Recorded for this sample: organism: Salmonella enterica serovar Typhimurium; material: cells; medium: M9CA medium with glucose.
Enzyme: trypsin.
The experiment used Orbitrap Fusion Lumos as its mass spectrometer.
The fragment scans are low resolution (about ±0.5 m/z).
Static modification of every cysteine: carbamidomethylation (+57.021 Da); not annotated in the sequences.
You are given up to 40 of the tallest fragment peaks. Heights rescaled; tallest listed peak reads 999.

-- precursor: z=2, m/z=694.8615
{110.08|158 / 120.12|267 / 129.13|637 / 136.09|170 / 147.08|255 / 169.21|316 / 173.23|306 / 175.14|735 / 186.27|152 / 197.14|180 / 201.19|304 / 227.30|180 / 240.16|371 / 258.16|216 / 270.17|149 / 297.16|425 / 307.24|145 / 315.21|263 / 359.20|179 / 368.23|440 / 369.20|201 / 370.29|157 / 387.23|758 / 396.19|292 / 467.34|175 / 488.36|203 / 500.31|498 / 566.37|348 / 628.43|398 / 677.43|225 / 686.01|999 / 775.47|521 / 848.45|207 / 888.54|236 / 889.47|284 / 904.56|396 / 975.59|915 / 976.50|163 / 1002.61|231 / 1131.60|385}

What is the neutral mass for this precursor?
M = (m/z − 1.00728) × 2 = 1387.708 Da.

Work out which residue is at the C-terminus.
That is arginine (R).

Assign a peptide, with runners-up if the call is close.
EQGVAEFKLPDR - 0.99

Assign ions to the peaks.
prec-18^2 (686.01), y8 (975.59), y3 (387.23), y1 (175.14), y6 (775.47), y4 (500.31), b3-18 (297.16), y5 (628.43), y7 (904.56), y10 (1131.60), b2-18 (240.16), y10^2 (566.37), b4-18 (396.19), b8 (889.47), imm(F) (120.12), b3 (315.21), b9 (1002.61), b2 (258.16), y8^2 (488.36), b5-18 (467.34), y8 M+1 (976.50)

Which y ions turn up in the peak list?
y1, y3, y4, y5, y6, y7, y8 and y10.

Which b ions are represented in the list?
b2, b3, b8 and b9.

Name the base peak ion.
The annotation at m/z 686.01 is prec-18^2, which stands for the whole peptide after loss of water.